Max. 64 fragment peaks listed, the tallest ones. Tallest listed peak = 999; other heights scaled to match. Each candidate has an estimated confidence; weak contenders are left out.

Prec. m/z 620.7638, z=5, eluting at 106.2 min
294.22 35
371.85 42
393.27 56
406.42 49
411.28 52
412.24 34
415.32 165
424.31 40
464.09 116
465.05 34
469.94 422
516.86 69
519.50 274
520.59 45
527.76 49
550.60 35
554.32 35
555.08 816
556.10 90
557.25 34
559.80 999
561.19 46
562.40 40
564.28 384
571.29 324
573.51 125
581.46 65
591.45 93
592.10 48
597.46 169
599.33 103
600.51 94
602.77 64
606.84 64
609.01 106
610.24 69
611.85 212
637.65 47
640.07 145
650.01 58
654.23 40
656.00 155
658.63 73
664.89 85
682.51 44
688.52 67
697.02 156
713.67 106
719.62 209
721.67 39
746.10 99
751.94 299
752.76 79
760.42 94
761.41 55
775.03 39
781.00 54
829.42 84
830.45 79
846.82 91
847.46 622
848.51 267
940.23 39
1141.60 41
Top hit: [+229.1629]-SLQTTSPPVVAPGNENGLAVPVPLRK[+229.1629]
P(correct): 99%
PTMs: a TMT 6/10/11-plex tag on the N-terminus and a TMT 6/10/11-plex tag on K26
Calculated monoisotopic mass: 3098.7858 Da
Precursor error: -1.0 ppm
Explained intensity: 35%
Bond coverage: 11 of 25
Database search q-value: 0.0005
Species: Homo sapiens
Explained peaks: {"469.94": "y6++", "519.50": "y7++", "555.08": "y8++", "640.07": "y10++", "697.02": "y11++", "846.82": "y14++", "597.46": "y15+++", "719.62": "y19+++", "751.94": "y20+++", "760.42": "b5", "656.00": "b11++", "940.23": "b17++", "829.42": "b6-H2O", "761.41": "b5 isotope"}

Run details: Sample species: Homo sapiens. Recorded for this sample: fraction: 18. The proteins had been digested by trypsin. The measurements used Orbitrap Fusion Lumos as the mass spectrometer and CID for fragmentation. The fragment scans are low resolution (about ±0.5 m/z).